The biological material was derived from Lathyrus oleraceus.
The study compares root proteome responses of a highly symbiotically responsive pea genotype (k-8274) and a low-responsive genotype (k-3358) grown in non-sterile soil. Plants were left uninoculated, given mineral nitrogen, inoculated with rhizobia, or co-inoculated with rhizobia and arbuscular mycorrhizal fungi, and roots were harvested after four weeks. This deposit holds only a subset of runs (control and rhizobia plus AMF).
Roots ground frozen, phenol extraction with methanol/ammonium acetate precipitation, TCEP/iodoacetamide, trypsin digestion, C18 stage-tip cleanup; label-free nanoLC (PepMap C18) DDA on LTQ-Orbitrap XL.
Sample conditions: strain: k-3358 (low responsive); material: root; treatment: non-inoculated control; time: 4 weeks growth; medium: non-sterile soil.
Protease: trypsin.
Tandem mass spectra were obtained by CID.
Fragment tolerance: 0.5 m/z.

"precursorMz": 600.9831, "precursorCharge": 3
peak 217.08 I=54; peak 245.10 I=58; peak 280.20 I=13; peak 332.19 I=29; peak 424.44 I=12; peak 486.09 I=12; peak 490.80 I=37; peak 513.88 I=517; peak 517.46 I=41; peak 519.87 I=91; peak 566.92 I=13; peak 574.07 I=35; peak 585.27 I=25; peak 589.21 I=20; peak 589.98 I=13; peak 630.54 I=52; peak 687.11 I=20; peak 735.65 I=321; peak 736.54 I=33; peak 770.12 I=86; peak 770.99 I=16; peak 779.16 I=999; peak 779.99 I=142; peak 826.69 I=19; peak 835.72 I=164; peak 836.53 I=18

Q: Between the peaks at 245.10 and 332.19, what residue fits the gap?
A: Gap 87.09: serine (S), residue mass 87.03.

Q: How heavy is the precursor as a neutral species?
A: By the relation M = (m/z − 1.00728) × 3, M is 1799.927 Da.

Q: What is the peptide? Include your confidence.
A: MLSPLILGEAHYETAR
Confidence: near certain, 99%
Alternatives: none in contention

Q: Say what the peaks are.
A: 779.16 y14^2 | 735.65 y13^2 | 835.72 y15^2 | 519.87 y14^3 | 245.10 b2 | 217.08 a2 | 630.54 y11^2 | 517.46 y9^2 | 490.80 y13^3 | 574.07 y10^2 | 332.19 b3 | 687.11 y12^2

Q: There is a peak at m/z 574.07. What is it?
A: m/z 574.07 = y10^2; the last 10 residues (LGEAHYETAR), charge 2+.